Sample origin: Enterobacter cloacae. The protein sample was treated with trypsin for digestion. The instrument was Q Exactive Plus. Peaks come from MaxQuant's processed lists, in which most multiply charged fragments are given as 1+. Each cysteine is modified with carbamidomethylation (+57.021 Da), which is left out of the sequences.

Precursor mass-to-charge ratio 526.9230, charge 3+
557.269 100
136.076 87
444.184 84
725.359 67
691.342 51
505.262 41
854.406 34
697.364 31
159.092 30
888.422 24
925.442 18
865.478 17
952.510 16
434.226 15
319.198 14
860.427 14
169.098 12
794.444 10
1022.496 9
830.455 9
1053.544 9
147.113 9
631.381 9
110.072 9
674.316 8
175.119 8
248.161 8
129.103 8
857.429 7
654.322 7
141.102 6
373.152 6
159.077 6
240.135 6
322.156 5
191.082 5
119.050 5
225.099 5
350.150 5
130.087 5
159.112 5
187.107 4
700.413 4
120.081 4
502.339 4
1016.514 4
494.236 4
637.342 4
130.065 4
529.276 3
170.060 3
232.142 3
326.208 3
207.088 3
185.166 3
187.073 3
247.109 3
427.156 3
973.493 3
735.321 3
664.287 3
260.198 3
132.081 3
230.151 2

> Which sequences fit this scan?
RDGDLPAYWADATK [99%]

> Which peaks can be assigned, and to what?
y1 147.113
y2 248.161
y3 319.198
y4 434.226
y5 505.262
y6 691.342
y7 854.406
y8 925.442
y9 1022.496
b4 444.184
b5 557.269
b6 654.322
b7 725.359
b8 888.422
y1-H2O 129.103
y1-NH3 130.087
y2-H2O 230.151
y6-NH3 674.316
b4-NH3 427.156
a5 529.276
a7 697.364
a8 860.427
int PA-CO 141.102
int AD-CO 159.077
int PA 169.098
int AD 187.073
int YW-CO 322.156
int YW 350.150
int WAD 373.152
immonium Y 136.076
immonium W 159.092